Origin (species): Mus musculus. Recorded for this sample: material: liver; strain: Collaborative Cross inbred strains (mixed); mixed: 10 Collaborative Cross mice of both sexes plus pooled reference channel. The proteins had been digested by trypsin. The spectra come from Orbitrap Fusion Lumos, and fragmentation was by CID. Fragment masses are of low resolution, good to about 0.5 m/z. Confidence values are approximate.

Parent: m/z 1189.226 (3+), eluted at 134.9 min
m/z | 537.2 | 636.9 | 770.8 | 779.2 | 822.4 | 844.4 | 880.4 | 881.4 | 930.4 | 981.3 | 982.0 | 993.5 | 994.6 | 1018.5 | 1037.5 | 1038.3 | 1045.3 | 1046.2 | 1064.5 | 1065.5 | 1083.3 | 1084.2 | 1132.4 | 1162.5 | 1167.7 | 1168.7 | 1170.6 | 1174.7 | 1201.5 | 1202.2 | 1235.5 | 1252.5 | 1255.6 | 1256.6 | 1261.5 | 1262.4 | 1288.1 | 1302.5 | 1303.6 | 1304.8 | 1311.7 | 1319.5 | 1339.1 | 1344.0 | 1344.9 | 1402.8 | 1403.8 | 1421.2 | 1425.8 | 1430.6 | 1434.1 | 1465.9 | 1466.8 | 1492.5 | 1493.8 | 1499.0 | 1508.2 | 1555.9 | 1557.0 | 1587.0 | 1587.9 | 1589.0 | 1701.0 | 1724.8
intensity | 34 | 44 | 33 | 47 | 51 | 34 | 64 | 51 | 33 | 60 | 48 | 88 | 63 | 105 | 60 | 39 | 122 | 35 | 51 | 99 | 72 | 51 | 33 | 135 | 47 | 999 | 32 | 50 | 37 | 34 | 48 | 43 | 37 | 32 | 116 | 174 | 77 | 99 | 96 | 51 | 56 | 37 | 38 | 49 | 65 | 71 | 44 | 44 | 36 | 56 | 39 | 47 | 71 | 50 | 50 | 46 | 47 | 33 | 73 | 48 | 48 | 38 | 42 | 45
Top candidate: (tmt)-M(ox)ETYC(cam)N(deam)SGSTDTSSVINAVTHALTAATPYTR (85%)
Modified residues: a TMT 6/10/11-plex tag on the N-terminus, oxidation on M1, carbamidomethylation on C5 and deamidation on N6
Intensity explained: 21%
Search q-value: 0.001
Protein match: D-beta-hydroxybutyrate dehydrogenase, mitochondrial (Bdh1, Q80XN0)
Residues: 284-314
Organism: Mus musculus
Observed mass: 3564.656 Da
Annotation: 880.4 y8, 993.5 y9, 1064.5 y10, 1201.5 y11, 1302.5 y12, 1037.5 y20²⁺, 1261.5 y25²⁺, 930.4 b5, 1045.3 b6, 1132.4 b7, 1492.5 b11, 994.6 y9+i, 1046.2 b6+i, 1303.6 y12+i